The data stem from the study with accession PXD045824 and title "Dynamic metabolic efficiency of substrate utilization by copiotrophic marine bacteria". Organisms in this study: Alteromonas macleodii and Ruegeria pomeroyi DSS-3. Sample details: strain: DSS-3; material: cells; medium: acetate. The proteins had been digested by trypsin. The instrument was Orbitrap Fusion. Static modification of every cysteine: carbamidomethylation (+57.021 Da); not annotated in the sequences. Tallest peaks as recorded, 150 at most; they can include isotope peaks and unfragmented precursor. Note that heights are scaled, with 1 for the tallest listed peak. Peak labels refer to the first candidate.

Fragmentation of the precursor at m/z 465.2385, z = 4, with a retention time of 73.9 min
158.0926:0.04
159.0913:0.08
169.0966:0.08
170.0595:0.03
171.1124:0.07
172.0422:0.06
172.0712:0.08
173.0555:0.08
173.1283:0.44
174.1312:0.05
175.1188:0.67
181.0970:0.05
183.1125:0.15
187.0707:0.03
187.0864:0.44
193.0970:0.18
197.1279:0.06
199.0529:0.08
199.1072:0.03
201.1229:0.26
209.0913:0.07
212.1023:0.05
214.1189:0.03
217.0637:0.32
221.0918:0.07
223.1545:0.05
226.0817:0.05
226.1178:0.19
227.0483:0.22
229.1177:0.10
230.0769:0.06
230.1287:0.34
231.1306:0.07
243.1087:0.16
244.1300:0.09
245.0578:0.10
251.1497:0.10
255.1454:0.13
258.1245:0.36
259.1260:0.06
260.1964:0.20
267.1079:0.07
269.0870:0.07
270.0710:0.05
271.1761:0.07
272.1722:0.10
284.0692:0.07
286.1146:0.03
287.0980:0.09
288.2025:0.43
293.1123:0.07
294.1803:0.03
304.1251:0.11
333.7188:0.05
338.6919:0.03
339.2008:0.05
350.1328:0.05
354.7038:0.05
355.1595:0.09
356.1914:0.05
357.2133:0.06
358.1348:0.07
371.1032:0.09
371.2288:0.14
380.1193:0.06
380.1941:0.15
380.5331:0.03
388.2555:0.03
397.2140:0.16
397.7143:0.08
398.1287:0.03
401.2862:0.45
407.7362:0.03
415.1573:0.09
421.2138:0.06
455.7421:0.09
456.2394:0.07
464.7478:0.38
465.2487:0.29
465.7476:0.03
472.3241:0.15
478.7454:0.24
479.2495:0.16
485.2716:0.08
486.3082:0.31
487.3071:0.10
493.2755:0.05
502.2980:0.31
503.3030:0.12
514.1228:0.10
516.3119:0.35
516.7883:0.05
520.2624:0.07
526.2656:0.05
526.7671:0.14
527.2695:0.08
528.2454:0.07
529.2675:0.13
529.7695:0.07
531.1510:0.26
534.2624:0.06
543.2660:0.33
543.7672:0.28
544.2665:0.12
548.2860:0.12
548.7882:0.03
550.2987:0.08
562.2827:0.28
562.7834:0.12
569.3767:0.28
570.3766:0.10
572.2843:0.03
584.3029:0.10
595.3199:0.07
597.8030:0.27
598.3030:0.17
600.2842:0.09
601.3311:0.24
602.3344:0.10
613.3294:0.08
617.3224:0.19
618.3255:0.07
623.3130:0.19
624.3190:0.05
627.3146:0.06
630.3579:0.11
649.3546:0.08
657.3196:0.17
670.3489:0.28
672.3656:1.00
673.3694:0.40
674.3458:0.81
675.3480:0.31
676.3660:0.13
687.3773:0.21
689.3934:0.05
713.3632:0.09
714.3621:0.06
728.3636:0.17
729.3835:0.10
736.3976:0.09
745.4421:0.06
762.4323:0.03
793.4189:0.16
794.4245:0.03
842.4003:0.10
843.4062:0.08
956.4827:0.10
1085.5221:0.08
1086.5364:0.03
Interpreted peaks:
  226.1178 b2-H2O
  244.1300 b2
  260.1964 y2
  287.0980 GDN internal
  339.2008 b3-H2O
  350.1328 GYE internal
  356.1914 NQL internal
  357.2133 b3
  358.1348 DNQ internal
  371.2288 y3-NH3
  380.1941 LEH internal
  388.2555 y3
  397.2140 b7²⁺
  397.7143 b7²⁺ M+1
  415.1573 GDNQ internal
  478.7454 b8²⁺
  479.2495 b8²⁺ M+1
  485.2716 y4-NH3
  493.2755 LEHL internal
  502.2980 y4
  503.3030 y4 M+1
  534.2624 b9-H2O²⁺
  543.2660 b9²⁺
  543.7672 b9²⁺ M+1
  544.2665 b9²⁺ M+2
  595.3199 a5
  617.3224 y5
  618.3255 y5 M+1
  623.3130 b5
  624.3190 b5 M+1
  657.3196 y6-NH3
  674.3458 y6
  675.3480 y6 M+1
  736.3976 b6
  793.4189 b7
  794.4245 b7 M+1
  956.4827 b8
  1085.5221 b9
ID: DKLEHLGYEVGDNQLK (confident, 99%)
Precursor mass error: -1.0 ppm
Matched intensity: 27%
Organism: Ruegeria pomeroyi
Order taken from the database: D1-K2, E4-H5, L15-K16